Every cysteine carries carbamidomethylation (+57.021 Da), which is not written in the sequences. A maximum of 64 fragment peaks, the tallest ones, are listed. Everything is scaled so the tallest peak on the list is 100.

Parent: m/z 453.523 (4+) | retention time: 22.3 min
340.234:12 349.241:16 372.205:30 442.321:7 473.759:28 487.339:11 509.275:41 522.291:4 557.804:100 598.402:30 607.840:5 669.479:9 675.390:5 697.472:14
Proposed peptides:
#1 RISLKVPAGVDSGSRLR (90%)
Modified residues: none; Chemical formula: C77H139N27O23; Calculated mass: 1810.0537 Da; Intensity explained: 91%; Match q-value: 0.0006; Precursor neutral mass: 1810.063 Da; Stretches of unproven order: R1-K5, G9-D11, S12-R17
Fragment matches: 340.23 [b6-H2O²⁺] | 349.24 [b6²⁺] | 372.21 [y11³⁺] | 473.76 [y9²⁺] | 509.28 [y10²⁺] | 557.80 [y11²⁺] | 598.40 [b5] | 669.48 [a6] | 675.39 [y6] | 697.47 [b6]

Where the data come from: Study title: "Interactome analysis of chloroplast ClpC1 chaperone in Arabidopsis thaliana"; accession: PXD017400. The biological material was derived from Arabidopsis thaliana. Conditions of this sample: material: rosette leaf, StrepTactin affinity eluate. Peptides were generated by digestion with trypsin. The measurements were made on Q Exactive.